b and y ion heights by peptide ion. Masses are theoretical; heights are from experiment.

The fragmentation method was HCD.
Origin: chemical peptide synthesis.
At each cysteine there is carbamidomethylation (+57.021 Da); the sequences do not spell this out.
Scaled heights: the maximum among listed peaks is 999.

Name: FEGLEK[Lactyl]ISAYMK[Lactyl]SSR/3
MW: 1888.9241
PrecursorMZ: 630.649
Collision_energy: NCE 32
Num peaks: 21
175.0951 18 y3++
175.1190 264 y1
262.1510 100 y2
275.1532 95 y4++
277.1183 353 b2
334.1397 94 b3
340.6734 68 y5++
349.1830 250 y3
388.6949 68 b6++
422.2051 86 y6++
447.2238 27 b4
549.2991 455 y4
576.2664 79 b5
671.3234 142 b11++
680.3396 999 y5
776.3825 175 b6
807.4138 50 y13++
843.4029 437 y6
914.4400 301 y7
1001.4720 404 y8
1114.5562 97 y9

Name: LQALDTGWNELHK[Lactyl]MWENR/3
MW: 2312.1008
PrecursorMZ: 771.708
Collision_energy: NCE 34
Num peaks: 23
175.1190 291 y1
242.1499 999 b2
289.1619 270 y2
313.1870 425 b3
418.2045 192 y3
536.7533 93 y7++
593.2953 77 y8++
604.2838 337 y4
714.8381 101 y10++
735.3243 515 y5
807.8777 59 y11++
836.3884 307 y12++
886.9123 332 y13++
935.4404 623 y6
944.4258 220 y14++
1000.9678 122 y15++
1036.4863 293 y16++
1072.4993 659 y7
1185.5834 360 y8
1314.6260 197 y9
1428.6688 299 y10
1671.7697 66 y12
1772.8173 51 y13

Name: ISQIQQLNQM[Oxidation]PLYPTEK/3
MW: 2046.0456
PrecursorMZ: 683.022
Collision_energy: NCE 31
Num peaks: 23
147.1128 437 y1
201.1234 321 b2
276.1554 112 y2
329.1819 331 b3
424.2316 168 y7++
442.2660 153 b4
474.2558 828 y4
570.3246 169 b5
618.8001 51 y10++
637.3192 497 y5
675.3421 6 y11++
698.3832 203 b6
739.3714 9 y12++
750.4033 51 y6
811.4672 112 b7
847.4560 999 y7
925.5101 52 b8
967.4880 55 y16++
994.4914 178 y8
1053.5687 67 b9
1122.5499 34 y9
1200.6041 7 b10
1236.5929 60 y10

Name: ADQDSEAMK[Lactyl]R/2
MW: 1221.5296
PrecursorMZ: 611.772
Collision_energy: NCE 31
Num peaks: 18
175.1190 743 y1
187.0713 594 b2
315.1299 158 b3
375.2350 378 y2
397.1973 6 y6++
430.1569 99 b4
506.2755 526 y3
517.1889 32 b5
518.7401 12 y8++
577.3126 861 y4
646.2314 7 b6
706.3552 417 y5
717.2686 12 b7
793.3873 923 y6
908.4142 999 y7
1036.4728 158 y8
1048.4252 3 b9
1151.4998 27 y9

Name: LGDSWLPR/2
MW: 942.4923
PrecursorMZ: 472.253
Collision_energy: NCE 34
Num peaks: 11
171.1128 211 b2
175.1190 276 y1
272.1717 360 y2
286.1397 74 b3
286.1712 16 y4++
385.2558 234 y3
387.2007 16 y6++
571.3351 253 y4
658.3671 563 y5
773.3940 358 y6
830.4155 999 y7

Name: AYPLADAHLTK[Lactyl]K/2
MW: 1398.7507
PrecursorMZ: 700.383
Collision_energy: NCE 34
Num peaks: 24
147.1128 78 y1
235.1077 108 b2
332.1605 64 b3
347.2289 102 y2
385.2320 17 y6++
442.7455 20 y7++
445.2445 17 b4
448.2766 164 y3
478.2640 121 y8++
516.2817 5 b5
534.8060 140 y9++
561.3607 129 y4
583.3324 999 y10++
664.8641 35 y11++
698.4196 149 y5
702.3457 5 b7
769.4567 211 y6
839.4046 9 b8
884.4836 230 y7
952.4887 7 b9
955.5207 617 y8
1068.6047 252 y9
1165.6576 426 y10
1253.6525 4 b11

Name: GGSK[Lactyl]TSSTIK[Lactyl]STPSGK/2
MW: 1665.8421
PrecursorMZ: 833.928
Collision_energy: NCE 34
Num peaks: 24
115.0502 17 b2
147.1128 35 y1
202.0822 19 b3
204.1343 105 y2
291.1663 107 y3
388.2191 999 y4
402.1983 49 b4
446.2245 10 b9++
489.2667 243 y5
503.2460 68 b5
576.2988 383 y6
590.2780 25 b6
640.3224 10 b12++
677.3101 24 b7
733.3909 8 y13++
776.4149 370 y7
889.4989 144 y8
891.4418 10 b9
990.5466 174 y9
1077.5786 236 y10
1091.5579 7 b10
1164.6107 464 y11
1265.6583 457 y12
1465.7744 11 y13

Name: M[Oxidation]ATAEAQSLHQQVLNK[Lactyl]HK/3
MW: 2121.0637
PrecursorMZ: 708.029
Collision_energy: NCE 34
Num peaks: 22
147.1128 276 y1
219.0798 999 b2
284.1717 340 y2
320.1275 213 b3
484.2878 139 y3
598.3307 212 y4
602.3333 242 y9++
658.8753 99 y10++
702.3913 190 y11++
711.4148 288 y5
766.4206 130 y12++
801.9391 539 y13++
810.4832 210 y6
866.4604 355 y14++
901.9790 481 y15++
938.5418 186 y7
952.5029 521 y16++
988.0214 143 y17++
1066.6003 293 y8
1203.6593 397 y9
1316.7433 43 y10
1403.7754 160 y11

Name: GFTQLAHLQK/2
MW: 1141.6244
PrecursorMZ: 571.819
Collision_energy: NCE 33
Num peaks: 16
147.1128 988 y1
205.0972 646 b2
275.1714 323 y2
306.1448 203 b3
388.2554 457 y3
469.7745 284 y8++
525.3143 738 y4
543.3087 86 y9++
547.2875 85 b5
596.3515 829 y5
709.4355 999 y6
755.3835 111 b7
837.4941 350 y7
868.4676 142 b8
938.5418 628 y8
996.5261 146 b9

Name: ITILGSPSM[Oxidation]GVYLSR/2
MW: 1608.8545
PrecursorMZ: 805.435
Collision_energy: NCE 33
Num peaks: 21
175.1190 180 y1
215.1390 465 b2
262.1510 65 y2
328.2231 190 b3
375.2350 93 y3
498.3286 24 b5
513.2579 297 y9++
538.2984 169 y4
556.7739 43 y10++
585.3607 27 b6
637.3668 31 y5
641.8267 69 y12++
694.3882 151 y6
748.8925 141 y14++
841.4236 72 y7
928.4557 60 y8
1025.5084 657 y9
1112.5405 227 y10
1169.5619 999 y11
1282.6460 313 y12
1395.7301 88 y13

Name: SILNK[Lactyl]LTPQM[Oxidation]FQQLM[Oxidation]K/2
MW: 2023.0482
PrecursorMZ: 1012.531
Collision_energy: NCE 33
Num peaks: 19
147.1128 87 y1
201.1234 477 b2
294.1482 211 y2
314.2074 363 b3
407.2323 155 y3
428.2504 999 b4
535.2908 122 y4
591.7859 64 y9++
628.3665 598 b5
642.3098 50 y10++
663.3494 89 y5
741.4505 56 b6
810.4178 126 y6
842.4982 86 b7
957.4532 118 y7
1085.5118 78 y8
1182.5646 984 y9
1283.6123 435 y10
1396.6963 225 y11

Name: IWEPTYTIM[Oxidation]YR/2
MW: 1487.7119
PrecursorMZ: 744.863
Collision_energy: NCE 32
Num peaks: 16
175.1190 505 y1
300.1707 842 b2
338.1823 92 y2
350.1783 46 y5++
485.2177 225 y3
530.7603 78 y8++
598.3018 127 y4
627.3137 20 b5
688.3212 179 y10++
699.3494 192 y5
790.3770 18 b6
862.4128 94 y6
963.4604 139 y7
1060.5132 999 y8
1189.5558 203 y9
1375.6351 50 y10

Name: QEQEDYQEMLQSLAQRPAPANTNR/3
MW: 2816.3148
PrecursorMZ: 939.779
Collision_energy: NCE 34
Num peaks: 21
175.1190 369 y1
258.1085 320 b2
372.1934 129 y7++
386.1670 64 b3
498.7703 37 y9++
562.7996 166 y10++
598.3182 116 y11++
654.8602 132 y12++
672.3423 93 y6
698.3762 300 y13++
762.4055 230 y14++
818.9475 300 y15++
840.4323 256 y8
884.4678 524 y16++
948.9891 539 y17++
1013.0184 473 y18++
1094.5500 636 y19++
1124.5919 999 y10
1152.0635 473 y20++
1216.5848 279 y21++
1280.6141 263 y22++